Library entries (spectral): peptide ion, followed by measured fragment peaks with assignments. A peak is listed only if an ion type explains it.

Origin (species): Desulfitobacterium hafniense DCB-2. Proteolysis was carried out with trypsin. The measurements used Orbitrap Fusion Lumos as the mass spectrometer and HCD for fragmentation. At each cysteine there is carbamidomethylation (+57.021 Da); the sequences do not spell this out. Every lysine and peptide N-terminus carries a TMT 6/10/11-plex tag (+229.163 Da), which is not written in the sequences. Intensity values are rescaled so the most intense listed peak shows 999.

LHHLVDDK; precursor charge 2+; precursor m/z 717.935
110.072	238	imm(H)
223.157	120	int. HL-28
230.172	999	tag ion
247.132	84	int. HH-28
251.152	158	int. HL
275.127	218	int. HH
315.262	327	a1
343.258	548	b1
350.222	36	int. HLV
376.280	511	y1
388.213	66	int. HHL
452.323	230	a2
465.250	51	int. HLVD
478.279	63	y6^2+
480.318	570	b2
487.282	33	int. HHLV
491.308	366	y2
546.809	47	y7^2+
589.383	200	a3
606.336	287	y3
617.378	385	b3
702.468	57	a4
705.405	447	y4
730.464	235	b4
801.538	23	a5
818.490	505	y5
829.533	94	b5
937.541	19	y6-18
944.561	144	b6
955.550	397	y6
1059.589	125	b7
1092.611	149	y7
Estimated probability: 99%

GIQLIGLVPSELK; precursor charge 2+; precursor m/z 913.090
171.115	36	int. IG
230.172	377	tag ion
242.152	41	int. IQ
287.194	160	b1
296.126	47	int. PSE-18
314.137	71	int. PSE
372.285	200	a2
376.279	303	y1
400.279	249	b2
489.365	231	y2
500.345	138	a3
528.339	672	b3
613.429	179	a4
618.409	90	y3
641.424	501	b4
705.444	45	y4
726.511	55	a5
754.509	316	b5
784.483	66	y5-18
802.493	999	y5
811.531	531	b6
896.621	136	a7
901.563	163	y6
924.615	513	b7
1014.651	43	y7
1023.684	344	b8
1071.668	273	y8
1184.756	137	y9
1297.838	58	y10
Estimated probability: 99%

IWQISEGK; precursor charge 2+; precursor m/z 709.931
159.093	79	imm(W)
230.172	999	tag ion
315.148	61	int. WQ
315.262	267	a1
343.257	291	b1
376.279	132	y1
433.301	194	y2
501.344	37	a2
529.339	128	b2
544.333	20	y3-18
562.345	67	y3
629.403	67	a3
649.377	235	y4
657.398	246	b3
742.487	33	a4
762.462	153	y5
770.482	87	b4
857.514	41	b5
872.513	19	y6-18
873.497	39	y6-17
890.521	78	y6
986.556	33	b6
1076.601	180	y7
Estimated probability: 99%

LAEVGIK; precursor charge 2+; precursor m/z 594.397
201.089	28	int. AE
230.172	999	tag ion
315.262	258	a1
343.258	329	b1
357.180	25	int. AEVG
376.280	403	y1
386.300	43	a2
414.296	201	b2
489.365	142	y2
515.344	109	a3
543.340	488	b3
546.387	334	y3
585.393	19	parent-18^2+
614.414	53	a4
642.409	182	b4
645.456	210	y4
699.431	280	b5
756.489	32	y5-18
774.500	124	y5
784.521	62	a6
812.516	112	b6
845.538	303	y6
Estimated probability: 99%